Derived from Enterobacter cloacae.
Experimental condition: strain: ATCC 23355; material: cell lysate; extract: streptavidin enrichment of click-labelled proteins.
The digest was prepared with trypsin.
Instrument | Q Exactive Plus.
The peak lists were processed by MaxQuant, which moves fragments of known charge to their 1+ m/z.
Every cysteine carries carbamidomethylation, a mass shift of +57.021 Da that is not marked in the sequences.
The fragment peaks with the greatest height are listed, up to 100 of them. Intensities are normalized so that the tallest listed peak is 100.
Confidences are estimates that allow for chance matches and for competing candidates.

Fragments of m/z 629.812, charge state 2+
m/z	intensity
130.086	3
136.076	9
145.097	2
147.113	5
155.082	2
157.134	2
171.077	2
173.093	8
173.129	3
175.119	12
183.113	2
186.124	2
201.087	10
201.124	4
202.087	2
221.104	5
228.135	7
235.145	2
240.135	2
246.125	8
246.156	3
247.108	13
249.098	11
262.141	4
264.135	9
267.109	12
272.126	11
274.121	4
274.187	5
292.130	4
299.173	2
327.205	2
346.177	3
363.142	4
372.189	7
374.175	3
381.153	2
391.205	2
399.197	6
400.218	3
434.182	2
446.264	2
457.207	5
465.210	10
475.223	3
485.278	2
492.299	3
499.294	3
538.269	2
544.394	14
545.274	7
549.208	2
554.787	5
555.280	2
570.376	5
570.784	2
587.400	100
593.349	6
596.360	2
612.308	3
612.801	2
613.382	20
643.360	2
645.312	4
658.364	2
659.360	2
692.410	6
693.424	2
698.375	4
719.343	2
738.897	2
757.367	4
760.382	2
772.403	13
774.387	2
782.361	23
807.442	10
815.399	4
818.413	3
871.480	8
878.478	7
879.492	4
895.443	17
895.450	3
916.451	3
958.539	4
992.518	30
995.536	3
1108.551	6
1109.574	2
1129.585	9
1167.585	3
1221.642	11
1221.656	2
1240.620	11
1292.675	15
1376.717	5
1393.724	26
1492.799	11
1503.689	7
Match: EHNADVTGFIR (0.99)
Formula: C54H83N17O18
Calculated mass: 1257.6102 Da
Taxon: Enterobacter cloacae
Neutral mass: 1257.609 Da
Ions assigned: 175.119 [y1] | 492.299 [y4] | 593.349 [y5] | 692.410 [y6] | 807.442 [y7] | 878.478 [y8] | 992.518 [y9] | 1129.585 [y10] | 267.109 [b2] | 381.153 [b3] | 249.098 [b2-H2O] | 363.142 [b3-H2O] | 434.182 [b4-H2O] | 549.208 [b5-H2O]